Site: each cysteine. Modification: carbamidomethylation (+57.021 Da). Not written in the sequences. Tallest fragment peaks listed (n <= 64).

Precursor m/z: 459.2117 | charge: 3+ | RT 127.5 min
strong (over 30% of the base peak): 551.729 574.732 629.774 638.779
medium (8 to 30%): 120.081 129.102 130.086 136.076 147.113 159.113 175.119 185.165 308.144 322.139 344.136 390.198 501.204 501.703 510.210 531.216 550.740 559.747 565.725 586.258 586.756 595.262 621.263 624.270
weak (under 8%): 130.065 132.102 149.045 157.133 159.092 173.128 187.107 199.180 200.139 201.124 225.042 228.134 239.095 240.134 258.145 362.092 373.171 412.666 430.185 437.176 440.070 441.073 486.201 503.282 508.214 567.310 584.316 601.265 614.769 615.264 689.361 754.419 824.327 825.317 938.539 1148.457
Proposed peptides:
1. VSAYIDWINEK with a calcium ion in place of two protons (+37.947 Da); the site is not settled, probability 90%
Marked peaks: {"638.779": "y10 2+", "629.774": "y10-H2O 2+", "136.076": "imm Y", "595.262": "y9 2+", "129.102": "y1-H2O", "586.756": "y9-NH3 2+", "147.113": "y1", "159.113": "a2", "586.258": "y9-H2O 2+", "559.747": "y8 2+", "550.740": "y8-H2O 2+", "130.086": "y1-NH3", "390.198": "y3", "322.139": "SAY internal", "228.134": "IN internal", "258.145": "b3", "689.361": "y5", "200.139": "IN-CO internal", "503.282": "y4", "825.317": "y6-NH3", "373.171": "y3-NH3", "187.107": "b2", "412.666": "y6-H2O 2+", "240.134": "b3-H2O", "159.092": "imm W", "824.327": "y6-H2O"}

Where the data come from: Sample conditions: organism: human gut microbiota; material: fecal microbes (stool). Digestion protease: trypsin. Setup: Orbitrap Fusion, HCD.